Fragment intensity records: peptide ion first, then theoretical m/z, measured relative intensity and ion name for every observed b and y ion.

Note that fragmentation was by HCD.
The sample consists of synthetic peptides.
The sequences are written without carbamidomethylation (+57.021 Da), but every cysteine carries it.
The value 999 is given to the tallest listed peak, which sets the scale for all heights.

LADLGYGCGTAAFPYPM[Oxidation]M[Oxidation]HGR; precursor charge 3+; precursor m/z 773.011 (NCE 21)
175.119 10 y1
185.128 180 b2
232.140 20 y2
300.155 480 b3
380.665 130 y6(2+)
413.239 170 b4
462.197 10 y7(2+)
470.261 150 b5
510.723 350 y8(2+)
584.257 130 y9(2+)
619.776 30 y10(2+)
633.324 170 b6
655.294 40 y11(2+)
663.270 20 y5
690.346 40 b7
705.818 20 y12(2+)
734.329 130 y13(2+)
760.323 170 y6
814.344 120 y14(2+)
842.855 719 y15(2+)
850.376 30 b8
907.398 10 b9
923.386 30 y7
924.387 390 y16(2+)
952.897 999 y17(2+)
1008.445 20 b10
1009.440 180 y18(2+)
1020.439 280 y8
1066.953 350 y19(2+)
1079.483 30 b11
1102.472 70 y20(2+)
1150.520 100 b12
1167.507 50 y9
1297.588 70 b13

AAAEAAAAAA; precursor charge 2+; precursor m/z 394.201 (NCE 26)
143.081 270 b2
161.092 619 y2
214.119 210 b3
343.161 210 b4
414.198 330 b5
485.235 619 b6
556.273 999 b7
627.310 420 b8

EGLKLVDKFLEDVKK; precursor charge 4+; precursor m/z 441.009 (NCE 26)
147.113 70 y1
187.642 999 y3(2+)
245.155 90 y4(2+)
275.208 130 y2
293.504 20 y7(3+)
336.203 70 y8(3+)
366.219 50 y6(2+)
374.276 50 y3
374.545 40 y9(3+)
407.568 20 y10(3+)
439.753 150 y7(2+)
445.262 50 y11(3+)
487.961 60 y12(3+)
489.303 110 y4
503.800 60 y8(2+)
525.655 20 y13(3+)
538.975 50 b14(3+)
541.334 10 b5
544.663 90 y14(3+)
561.314 220 y9(2+)
610.848 60 y10(2+)
618.346 70 y5
667.390 30 y11(2+)
694.377 60 b12(2+)
731.430 40 y6
878.498 30 y7

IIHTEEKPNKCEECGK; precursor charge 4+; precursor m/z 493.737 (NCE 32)
147.113 270 y1
204.134 210 y2
364.165 340 y3
364.234 220 b3
455.691 130 y7(2+)
465.282 100 b4
493.208 100 y4
582.591 999 y14(3+)
594.325 80 b5
620.286 470 y15(3+)
625.287 290 y10(2+)
689.808 150 y11(2+)
723.367 180 b6
740.367 210 b12(2+)
754.329 130 y12(2+)
782.281 350 y6
804.853 609 y13(2+)
873.383 80 y14(2+)
910.376 130 y7

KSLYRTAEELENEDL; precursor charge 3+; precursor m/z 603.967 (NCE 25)
132.102 390 y1
247.129 400 y2
376.171 20 y3
475.259 30 b8(2+)
490.214 20 y4
539.780 120 b9(2+)
596.322 320 b10(2+)
660.843 529 b11(2+)
717.865 420 b12(2+)
782.386 579 b13(2+)
839.900 999 b14(2+)
841.399 20 y14(2+)
949.510 10 b8
1078.553 20 b9
1191.637 10 b10
1320.679 10 b11

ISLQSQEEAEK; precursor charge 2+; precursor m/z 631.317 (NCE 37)
147.113 150 y1
201.123 470 b2
276.155 100 y2
314.207 20 b3
347.193 280 y3
442.266 20 b4
474.717 10 y8(2+)
476.235 250 y4
605.278 260 y5
733.336 140 y6
820.368 999 y7
948.427 340 y8
1061.511 210 y9
1148.543 350 y10

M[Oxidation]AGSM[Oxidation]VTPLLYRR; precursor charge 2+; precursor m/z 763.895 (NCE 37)
175.119 999 y1
219.080 392 b2
276.101 190 b3
409.256 493 y6(2+)
459.780 253 y7(2+)
494.283 177 y3
509.314 177 y8(2+)
654.858 152 y11(2+)
690.377 177 y12(2+)
817.504 632 y6
918.552 202 y7
1017.620 215 y8

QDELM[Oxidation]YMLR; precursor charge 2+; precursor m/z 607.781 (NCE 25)
175.119 260 y1
244.093 170 b2
288.203 290 y2
365.175 50 y5(2+)
373.135 160 b3
419.243 370 y3
421.717 190 y6(2+)
486.219 30 b4
582.307 999 y4
633.255 30 b5
729.342 639 y5
796.318 10 b6
842.426 260 y6
971.469 260 y7
1086.496 150 y8